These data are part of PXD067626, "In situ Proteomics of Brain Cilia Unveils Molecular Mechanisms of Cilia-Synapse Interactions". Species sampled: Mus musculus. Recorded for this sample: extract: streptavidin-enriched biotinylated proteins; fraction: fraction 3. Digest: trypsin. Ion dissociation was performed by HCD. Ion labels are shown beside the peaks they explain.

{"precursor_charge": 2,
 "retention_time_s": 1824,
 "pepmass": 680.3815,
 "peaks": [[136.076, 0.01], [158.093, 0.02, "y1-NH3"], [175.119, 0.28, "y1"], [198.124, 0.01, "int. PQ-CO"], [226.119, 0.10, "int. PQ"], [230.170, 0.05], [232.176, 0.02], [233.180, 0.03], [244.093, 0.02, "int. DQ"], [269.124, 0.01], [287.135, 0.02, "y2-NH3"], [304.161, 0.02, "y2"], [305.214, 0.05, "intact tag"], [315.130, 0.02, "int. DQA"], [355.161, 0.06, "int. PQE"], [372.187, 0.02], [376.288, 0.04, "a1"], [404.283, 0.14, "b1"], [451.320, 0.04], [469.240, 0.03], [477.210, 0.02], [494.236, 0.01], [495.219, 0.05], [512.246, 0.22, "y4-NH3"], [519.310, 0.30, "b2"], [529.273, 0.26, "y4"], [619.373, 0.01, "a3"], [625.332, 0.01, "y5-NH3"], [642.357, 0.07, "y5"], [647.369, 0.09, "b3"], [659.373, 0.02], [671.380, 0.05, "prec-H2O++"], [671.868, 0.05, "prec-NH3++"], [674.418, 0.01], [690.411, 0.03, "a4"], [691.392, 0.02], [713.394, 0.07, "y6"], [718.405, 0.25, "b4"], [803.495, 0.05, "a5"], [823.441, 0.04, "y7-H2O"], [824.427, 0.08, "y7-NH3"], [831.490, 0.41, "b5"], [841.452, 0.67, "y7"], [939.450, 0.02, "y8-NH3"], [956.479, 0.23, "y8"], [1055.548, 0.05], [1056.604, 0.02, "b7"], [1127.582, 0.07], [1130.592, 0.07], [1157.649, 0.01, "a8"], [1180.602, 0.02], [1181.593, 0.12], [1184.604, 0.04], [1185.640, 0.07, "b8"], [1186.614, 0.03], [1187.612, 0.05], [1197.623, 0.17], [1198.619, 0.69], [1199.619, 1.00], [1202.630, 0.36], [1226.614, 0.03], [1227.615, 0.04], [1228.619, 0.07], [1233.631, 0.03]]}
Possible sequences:
#1 [TMTpro]-VDQALPQER [99%]
Mods: a TMTpro tag on the N-terminus | Elemental formula: C52[13C]7H99N15[15N]2O19 | Calculated monoisotopic mass: 1358.7479 Da | Share of listed intensity explained: 55% | From protein: Disco interacting protein 2 homolog C (Dip2c, E9PWR4) | Location: 54-62 | Species: Mus musculus | Observed mass: 1358.748 Da | Residues whose order the peaks leave open: P6-Q7